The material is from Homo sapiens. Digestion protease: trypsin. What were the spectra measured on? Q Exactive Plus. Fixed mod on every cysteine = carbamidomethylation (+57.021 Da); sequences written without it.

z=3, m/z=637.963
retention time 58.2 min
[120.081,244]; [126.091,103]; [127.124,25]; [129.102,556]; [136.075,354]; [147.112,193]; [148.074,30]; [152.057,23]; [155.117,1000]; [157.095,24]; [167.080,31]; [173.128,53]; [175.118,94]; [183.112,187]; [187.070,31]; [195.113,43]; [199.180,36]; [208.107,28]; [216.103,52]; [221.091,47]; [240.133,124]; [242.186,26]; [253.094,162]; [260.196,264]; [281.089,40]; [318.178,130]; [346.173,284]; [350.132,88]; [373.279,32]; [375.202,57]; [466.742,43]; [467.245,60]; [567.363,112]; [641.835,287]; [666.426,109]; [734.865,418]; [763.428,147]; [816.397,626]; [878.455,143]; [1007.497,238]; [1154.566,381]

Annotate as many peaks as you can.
{"147.112": "y1 +K", "260.196": "y2 +L", "373.279": "y3 +I", "763.428": "y6 +ENF", "878.455": "y7 +D", "1007.497": "y8 +E", "1154.566": "y9 +F", "641.835": "y10++ +K", "734.865": "y12++ +GE", "816.397": "y13++ +Y", "281.089": "b2 +S[Phospho]I", "129.102": "y1-H2O", "242.186": "y2-H2O", "183.112": "b2-H3PO4", "346.173": "b3-H3PO4", "253.094": "a2", "187.070": "internal GE", "221.091": "internal YG", "350.132": "internal YGE", "375.202": "internal NFI", "120.081": "F immonium", "136.075": "Y immonium"}

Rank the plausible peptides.
#1 S[Phospho]IYGEKFEDENFILK 99%

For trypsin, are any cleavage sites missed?
1 in total, after K6.